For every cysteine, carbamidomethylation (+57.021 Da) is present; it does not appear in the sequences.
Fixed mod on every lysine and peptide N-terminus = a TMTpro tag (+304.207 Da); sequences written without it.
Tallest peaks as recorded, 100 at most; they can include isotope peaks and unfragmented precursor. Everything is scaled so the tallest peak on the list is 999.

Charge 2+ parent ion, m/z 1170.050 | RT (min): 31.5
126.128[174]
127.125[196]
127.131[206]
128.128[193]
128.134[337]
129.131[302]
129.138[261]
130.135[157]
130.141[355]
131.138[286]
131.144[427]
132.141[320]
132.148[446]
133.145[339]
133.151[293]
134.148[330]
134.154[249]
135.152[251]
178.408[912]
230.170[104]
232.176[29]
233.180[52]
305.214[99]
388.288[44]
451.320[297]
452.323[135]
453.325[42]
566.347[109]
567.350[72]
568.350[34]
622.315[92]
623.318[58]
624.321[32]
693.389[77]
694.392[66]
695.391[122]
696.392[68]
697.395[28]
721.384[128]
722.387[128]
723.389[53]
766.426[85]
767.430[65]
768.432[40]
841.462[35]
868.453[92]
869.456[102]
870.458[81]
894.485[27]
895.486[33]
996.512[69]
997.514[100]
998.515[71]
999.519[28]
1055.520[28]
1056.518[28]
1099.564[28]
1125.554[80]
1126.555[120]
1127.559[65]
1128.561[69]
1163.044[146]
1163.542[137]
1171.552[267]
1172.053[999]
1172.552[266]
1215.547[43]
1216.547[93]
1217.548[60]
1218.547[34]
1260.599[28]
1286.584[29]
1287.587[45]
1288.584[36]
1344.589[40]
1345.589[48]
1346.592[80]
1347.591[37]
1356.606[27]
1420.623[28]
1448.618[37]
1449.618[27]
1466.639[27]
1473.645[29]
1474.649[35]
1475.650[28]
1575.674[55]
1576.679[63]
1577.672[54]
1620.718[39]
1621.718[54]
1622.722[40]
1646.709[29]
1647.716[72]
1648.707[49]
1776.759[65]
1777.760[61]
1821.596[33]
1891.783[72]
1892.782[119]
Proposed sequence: YN[Ammonia-loss]GVFQECCQAEDK (prob. 0.75)
Neutral mass: 2338.085 Da
What each peak is: 126.128: tag reporter; 127.125: tag reporter; 127.131: tag reporter; 128.128: tag reporter; 128.134: tag reporter; 129.131: tag reporter; 129.138: tag reporter; 130.135: tag reporter; 130.141: tag reporter; 131.138: tag reporter; 131.144: tag reporter; 132.141: tag reporter; 132.148: tag reporter; 133.145: tag reporter; 133.151: tag reporter; 134.148: tag reporter; 134.154: tag reporter; 135.152: tag reporter; 305.214: cleaved tag; 451.320: y1+; 452.323: y1+ 13C; 453.325: y1+ 13C2; 566.347: y2+; 567.350: y2+ 13C; 568.350: y2+ 13C2; 622.315: b3+; 623.318: b3+ 13C; 624.321: b3+ 13C2; 693.389: a4+; 694.392: a4+ 13C; 695.391: y3+; 696.392: y3+ 13C; 697.395: y3+ 13C2; 721.384: b4+; 766.426: y4+; 767.430: y4+ 13C; 768.432: y4+ 13C2; 868.453: b5+; 869.456: b5+ 13C; 870.458: b5+ 13C2; 894.485: y5+; 996.512: b6+; 1125.554: b7+

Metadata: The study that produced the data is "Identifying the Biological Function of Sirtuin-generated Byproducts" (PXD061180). The material is from Homo sapiens. Sample details: strain: HCT116; material: cell lysate; extract: soluble fraction after 48-58 °C heat gradient; multiplexed treatments: water control, O-acetyl-ADP-ribose, ADP-ribose, nicotinamide, NAD, AMP (1 mM each). Enzyme used for proteolysis: trypsin. MS2 spectra: HCD, acquired on Orbitrap Fusion Lumos.